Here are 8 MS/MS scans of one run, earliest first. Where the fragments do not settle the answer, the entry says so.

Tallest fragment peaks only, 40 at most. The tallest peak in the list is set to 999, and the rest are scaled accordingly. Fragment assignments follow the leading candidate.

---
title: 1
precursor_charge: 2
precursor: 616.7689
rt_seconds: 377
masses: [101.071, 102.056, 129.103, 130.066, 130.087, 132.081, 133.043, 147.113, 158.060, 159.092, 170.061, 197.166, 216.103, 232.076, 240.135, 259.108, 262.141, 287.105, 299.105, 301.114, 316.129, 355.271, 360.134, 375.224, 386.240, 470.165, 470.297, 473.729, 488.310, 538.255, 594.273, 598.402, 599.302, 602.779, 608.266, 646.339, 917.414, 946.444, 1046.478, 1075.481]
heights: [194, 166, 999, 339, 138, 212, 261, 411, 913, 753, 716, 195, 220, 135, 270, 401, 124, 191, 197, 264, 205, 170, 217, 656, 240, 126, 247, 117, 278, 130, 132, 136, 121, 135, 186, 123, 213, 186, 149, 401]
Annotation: 147.113: y1 +K; 386.240: y3 +Q[Ammonia-loss]K; 917.414: y8; 316.129: b2 +WE; 129.103: y1-H2O; 130.087: y1-NH3; 470.165: b4-NH3; 608.266: prec-NH3 2+; 301.114: int(ENG); 102.056: Imm-E; 133.043: Imm-C(cam); 159.092: Imm-W
Suggested sequence: WENGEC[Carbamidomethyl]AQ[Ammonia-loss]KK
How sure: 25%
Other candidates: WEN[Ammonia-loss]GEC[Carbamidomethyl]AQKK (confidence 10%)

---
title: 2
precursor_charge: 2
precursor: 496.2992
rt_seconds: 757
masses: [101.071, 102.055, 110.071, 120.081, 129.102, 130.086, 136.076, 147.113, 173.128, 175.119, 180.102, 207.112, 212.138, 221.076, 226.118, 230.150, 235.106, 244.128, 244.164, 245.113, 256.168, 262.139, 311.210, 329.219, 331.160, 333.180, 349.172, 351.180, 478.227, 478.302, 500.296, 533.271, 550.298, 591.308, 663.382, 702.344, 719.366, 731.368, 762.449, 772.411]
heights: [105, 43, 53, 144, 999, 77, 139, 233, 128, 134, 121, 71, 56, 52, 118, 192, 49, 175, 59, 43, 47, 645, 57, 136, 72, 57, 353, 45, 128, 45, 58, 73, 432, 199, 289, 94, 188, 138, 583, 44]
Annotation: 175.119: y1 +R; 550.298: y4 +P[Oxidation]YV; 663.382: y5 +I; 762.449: y6 +V; 230.150: b2 +TK; 329.219: b3 +V; 533.271: y4-NH3; 212.138: b2-H2O; 311.210: b3-H2O; 136.076: Imm-Y
Suggested sequence: TKVIP[Oxidation]YVR
How sure: 70%

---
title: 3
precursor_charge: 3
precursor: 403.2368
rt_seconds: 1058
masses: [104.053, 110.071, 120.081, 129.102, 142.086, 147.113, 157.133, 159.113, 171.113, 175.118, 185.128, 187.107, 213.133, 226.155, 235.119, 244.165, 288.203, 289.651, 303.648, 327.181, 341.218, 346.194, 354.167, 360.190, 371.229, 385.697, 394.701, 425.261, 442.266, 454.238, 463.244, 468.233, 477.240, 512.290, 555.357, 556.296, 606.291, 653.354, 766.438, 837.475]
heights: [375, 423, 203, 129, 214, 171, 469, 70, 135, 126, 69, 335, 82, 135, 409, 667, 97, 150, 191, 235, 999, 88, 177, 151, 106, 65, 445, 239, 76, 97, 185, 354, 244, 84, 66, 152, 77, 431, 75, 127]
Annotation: 175.118: y1 +R; 288.203: y2 +I; 425.261: y3 +H; 213.133: y3 2+; 556.296: y4 +M; 653.354: y5 +P; 327.181: y5 2+; 766.438: y6 +L; 837.475: y7 +A; 512.290: y8 2+ +K[Carboxymethyl]; 185.128: b2 +AL; 371.229: b3 +K[Carboxymethyl]; 442.266: b4 +A; 555.357: b5 +L; 157.133: a2; 104.053: Imm-M; 110.071: Imm-H
Suggested sequence: ALK[Carboxymethyl]ALPMHIR
How sure: 75%

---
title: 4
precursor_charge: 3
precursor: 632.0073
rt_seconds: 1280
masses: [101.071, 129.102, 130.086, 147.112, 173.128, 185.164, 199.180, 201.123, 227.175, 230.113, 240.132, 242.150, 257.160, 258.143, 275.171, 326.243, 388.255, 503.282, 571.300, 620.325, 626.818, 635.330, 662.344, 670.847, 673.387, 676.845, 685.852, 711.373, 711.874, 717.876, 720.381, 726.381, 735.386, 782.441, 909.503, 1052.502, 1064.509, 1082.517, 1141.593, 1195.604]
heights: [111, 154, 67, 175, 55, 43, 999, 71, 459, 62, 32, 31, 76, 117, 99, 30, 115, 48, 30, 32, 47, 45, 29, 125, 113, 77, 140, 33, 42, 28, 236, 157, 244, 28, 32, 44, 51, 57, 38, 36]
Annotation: 147.112: y1 +K; 1082.517: y9; 1195.604: y10 +L; 662.344: y11 2+ +Q; 129.102: y1-H2O; 130.086: y1-NH3; 1064.509: y9-H2O; 101.071: Imm-Q
Suggested sequence: TPKIEQLSNM[Oxidation]IVKSC[Carbamidomethyl]K picked at isotope +2
How sure: 80%

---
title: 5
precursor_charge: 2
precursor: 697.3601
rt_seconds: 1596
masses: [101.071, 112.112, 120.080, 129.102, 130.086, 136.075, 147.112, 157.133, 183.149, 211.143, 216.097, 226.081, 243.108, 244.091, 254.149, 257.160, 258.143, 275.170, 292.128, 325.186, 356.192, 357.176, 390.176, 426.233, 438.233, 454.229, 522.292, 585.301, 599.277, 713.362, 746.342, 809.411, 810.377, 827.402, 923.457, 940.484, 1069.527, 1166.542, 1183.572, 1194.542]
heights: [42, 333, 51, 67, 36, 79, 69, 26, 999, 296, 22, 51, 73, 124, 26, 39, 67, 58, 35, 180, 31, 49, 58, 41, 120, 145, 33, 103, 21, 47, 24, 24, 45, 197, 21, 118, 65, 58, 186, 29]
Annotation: 147.112: y1 +K; 275.170: y2 +Q; 438.233: y3 +Y; 585.301: y4 +F; 713.362: y5 +Q; 827.402: y6 +N; 940.484: y7 +I; 1069.527: y8 +E; 1183.572: y9 +N; 211.143: b2 +[Delta:H(2)C(2)]-AL; 325.186: b3 +N; 454.229: b4 +E; 809.411: b7 +INQ; 129.102: y1-H2O; 130.086: y1-NH3; 257.160: y2-H2O; 258.143: y2-NH3; 810.377: y6-NH3; 923.457: y7-NH3; 1166.542: y9-NH3; 183.149: a2; 426.233: a4; 216.097: int(NE-CO); 226.081: int(NE-H2O); 243.108: int(NQ); 244.091: int(NE); 292.128: int(YQ); 356.192: int(INQ); 357.176: int(LNE); 390.176: int(NQF); 101.071: Imm-Q; 120.080: Imm-F; 136.075: Imm-Y
Suggested sequence: [Delta:H(2)C(2)]-ALNEINQFYQK
How sure: 85%
Modified residues: an acetaldehyde adduct on the N-terminus; Calculated mass: 1392.7038 Da; Precursor mass error: +1.3 ppm; Species: Bos taurus

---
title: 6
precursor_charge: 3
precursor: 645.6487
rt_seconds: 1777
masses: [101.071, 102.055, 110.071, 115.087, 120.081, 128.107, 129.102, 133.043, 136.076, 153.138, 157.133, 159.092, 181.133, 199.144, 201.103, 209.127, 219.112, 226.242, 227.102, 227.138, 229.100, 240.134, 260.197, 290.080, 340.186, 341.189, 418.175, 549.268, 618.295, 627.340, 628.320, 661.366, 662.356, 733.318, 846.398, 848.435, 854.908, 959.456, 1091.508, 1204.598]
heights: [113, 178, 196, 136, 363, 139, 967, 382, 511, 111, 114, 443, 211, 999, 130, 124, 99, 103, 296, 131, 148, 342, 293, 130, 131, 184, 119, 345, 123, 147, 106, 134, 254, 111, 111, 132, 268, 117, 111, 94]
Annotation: 260.197: y2 +KL; 549.268: y4 +C[Carbamidomethyl]E; 662.356: y5 +L; 848.435: y6 +W; 1091.508: y8 +DQ; 1204.598: y9 +L; 854.908: y13 2+; 227.138: b2 +[Acetyl]-AL; 959.456: b8; 846.398: y13-NH3 2+; 209.127: b2-H2O; 199.144: a2; 418.175: int(C[Carbamidomethyl]EK); 101.071: Imm-Q; 102.055: Imm-E; 133.043: Imm-C(cam); 159.092: Imm-W
Suggested sequence: [Acetyl]-ALC[Carbamidomethyl]SEKLDQWLC[Carbamidomethyl]EKL
How sure: 85%
Modified residues: acetylation on the N-terminus, carbamidomethylation on C3 and carbamidomethylation on C12; Calculated mass: 1933.9278 Da; Precursor mass error: -1.8 ppm; Species: Bos taurus

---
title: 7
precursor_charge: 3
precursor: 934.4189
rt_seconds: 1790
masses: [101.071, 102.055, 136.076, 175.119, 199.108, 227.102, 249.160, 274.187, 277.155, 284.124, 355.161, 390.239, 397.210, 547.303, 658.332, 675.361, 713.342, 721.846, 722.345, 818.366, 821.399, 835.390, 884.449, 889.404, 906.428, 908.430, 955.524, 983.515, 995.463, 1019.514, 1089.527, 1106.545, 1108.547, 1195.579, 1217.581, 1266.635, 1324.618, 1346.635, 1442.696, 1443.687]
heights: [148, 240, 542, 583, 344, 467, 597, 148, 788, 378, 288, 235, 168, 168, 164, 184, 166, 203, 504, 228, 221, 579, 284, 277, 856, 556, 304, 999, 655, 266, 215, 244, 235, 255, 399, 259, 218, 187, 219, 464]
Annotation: 175.119: y1 +R; 274.187: y2 +V; 547.303: y4 +C[Carbamidomethyl]L; 675.361: y5 +Q; 835.390: y6 +C[Carbamidomethyl]; 906.428: y7 +A; 1019.514: y8 +L; 1106.545: y9 +S; 1217.581: y10 +Q[Ammonia-loss]; 722.345: y12 2+ +PE; 277.155: b2 +YL; 390.239: b3 +L; 658.332: y5-NH3; 818.366: y6-NH3; 889.404: y7-NH3; 1089.527: y9-NH3; 713.342: y12-H2O 2+; 249.160: a2; 199.108: int(EP-CO); 227.102: int(EP); 101.071: Imm-Q; 102.055: Imm-E; 136.076: Imm-Y
Suggested sequence: YLLFC[Carbamidomethyl]MENSAEPEQ[Ammonia-loss]SLAC[Carbamidomethyl]QC[Carbamidomethyl]LVR
How sure: 75%

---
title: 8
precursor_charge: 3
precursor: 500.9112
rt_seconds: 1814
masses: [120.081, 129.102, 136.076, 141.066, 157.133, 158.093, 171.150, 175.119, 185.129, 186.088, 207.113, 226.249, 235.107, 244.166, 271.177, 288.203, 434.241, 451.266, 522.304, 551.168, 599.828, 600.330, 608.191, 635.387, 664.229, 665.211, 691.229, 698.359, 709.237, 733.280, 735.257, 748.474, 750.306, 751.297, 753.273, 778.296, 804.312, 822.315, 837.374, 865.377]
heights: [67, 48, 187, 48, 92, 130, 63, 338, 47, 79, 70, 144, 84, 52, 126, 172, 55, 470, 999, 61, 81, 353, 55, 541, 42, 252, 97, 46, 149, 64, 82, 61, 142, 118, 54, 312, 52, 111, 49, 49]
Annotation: 175.119: y1 +R; 288.203: y2 +L; 451.266: y3 +Y; 522.304: y4 +A; 635.387: y5 +L; 748.474: y6 +L; 186.088: b2 +NA; 551.168: b5 +D[Cation:Al]PE; 271.177: y2-NH3; 434.241: y3-NH3; 735.257: b7-H2O; 158.093: a2; 157.133: int(LA-CO); 185.129: int(LA); 207.113: int(AY-CO); 235.107: int(AY); 136.076: Imm-Y
Suggested sequence: NADPETTLLAYLR + an aluminium ion in place of three protons (+23.958 Da) (site open)
How sure: 90%
Species: Homo sapiens

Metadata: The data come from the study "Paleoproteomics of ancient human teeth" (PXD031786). The analysed material came from Homo sapiens. Metaproteomes of ancient human teeth from historic sites were characterised by shotgun proteomics to identify human and microbial proteins and their origins. Several teeth were each analysed as multiple sub-samples, using an iterative database search strategy. Sample details: material: ancient tooth. Proteins were subjected to digestion with trypsin. The instrument used was Orbitrap Exploris 480.